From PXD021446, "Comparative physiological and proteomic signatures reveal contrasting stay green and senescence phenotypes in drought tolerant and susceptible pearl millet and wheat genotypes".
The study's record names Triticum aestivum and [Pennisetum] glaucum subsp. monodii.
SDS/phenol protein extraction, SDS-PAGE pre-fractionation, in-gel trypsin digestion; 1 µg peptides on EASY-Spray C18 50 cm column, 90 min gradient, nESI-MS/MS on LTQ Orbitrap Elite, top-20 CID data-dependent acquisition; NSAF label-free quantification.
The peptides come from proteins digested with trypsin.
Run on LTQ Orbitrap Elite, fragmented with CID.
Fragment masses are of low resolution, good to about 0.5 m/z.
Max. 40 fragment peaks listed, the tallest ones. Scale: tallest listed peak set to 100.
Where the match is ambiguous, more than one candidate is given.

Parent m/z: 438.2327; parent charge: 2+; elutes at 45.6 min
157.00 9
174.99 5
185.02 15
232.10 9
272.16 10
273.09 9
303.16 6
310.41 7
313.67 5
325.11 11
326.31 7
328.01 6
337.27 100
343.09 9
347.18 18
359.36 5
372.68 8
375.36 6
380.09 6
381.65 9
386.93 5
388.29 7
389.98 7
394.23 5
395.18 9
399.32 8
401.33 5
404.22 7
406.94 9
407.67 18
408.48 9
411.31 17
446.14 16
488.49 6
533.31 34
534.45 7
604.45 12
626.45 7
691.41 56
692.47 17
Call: LASASVDGR - very high
Monoisotopic mass: 874.4508 Da
Precursor error: +0.0 ppm
Share of listed intensity explained: 66%
Measured neutral mass: 874.451 Da
Residues whose order the peaks leave open: none
Fragment annotation: 157.00 is a2 or y1-18, 174.99 is y1, 185.02 is b2, 232.10 is y2, 272.16 is b3, 325.11 is b4-18, 337.27 is y7-18^2, 343.09 is b4, 347.18 is y3, 381.65 is y8^2, 446.14 is y4, 533.31 is y5, 534.45 is y5 13C, 604.45 is y6, 626.45 is b7-18, 691.41 is y7, 692.47 is y7 13C